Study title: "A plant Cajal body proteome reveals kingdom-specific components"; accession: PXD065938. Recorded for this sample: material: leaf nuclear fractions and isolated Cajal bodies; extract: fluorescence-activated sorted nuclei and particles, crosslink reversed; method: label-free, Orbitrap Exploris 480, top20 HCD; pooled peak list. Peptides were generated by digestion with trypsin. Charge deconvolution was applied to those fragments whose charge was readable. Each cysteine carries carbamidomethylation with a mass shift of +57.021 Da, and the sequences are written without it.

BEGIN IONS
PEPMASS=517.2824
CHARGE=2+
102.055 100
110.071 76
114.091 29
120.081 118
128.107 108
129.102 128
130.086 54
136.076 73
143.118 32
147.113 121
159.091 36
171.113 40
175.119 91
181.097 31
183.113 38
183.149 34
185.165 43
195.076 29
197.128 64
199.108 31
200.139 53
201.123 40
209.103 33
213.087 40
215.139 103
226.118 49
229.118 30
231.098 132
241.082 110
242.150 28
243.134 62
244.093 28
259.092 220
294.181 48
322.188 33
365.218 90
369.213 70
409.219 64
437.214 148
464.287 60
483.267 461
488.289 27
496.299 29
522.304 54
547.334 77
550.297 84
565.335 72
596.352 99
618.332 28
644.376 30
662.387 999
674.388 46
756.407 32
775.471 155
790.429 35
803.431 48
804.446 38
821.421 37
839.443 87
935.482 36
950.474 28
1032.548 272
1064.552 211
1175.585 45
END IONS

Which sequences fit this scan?
1. EELPTVAFK [confident]

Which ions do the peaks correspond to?
ion	m/z
y6	662.387
b2	259.092
y7	775.471
a2	231.098
y1-H2O	129.102
y1	147.113
imm F	120.081
b2-H2O	241.082
int(EL-CO)	215.139
a1	102.055
y3	365.218
y5	565.335
int(PTVA)	369.213
int(EL)	243.134
y4	464.287
y1-NH3	130.086
y2	294.181
int(TV)	201.123
int(VA)	171.113
int(TV-H2O)	183.113
int(VA-CO)	143.118
int(PT)	199.108
int(PT-H2O)	181.097
y6-H2O	644.376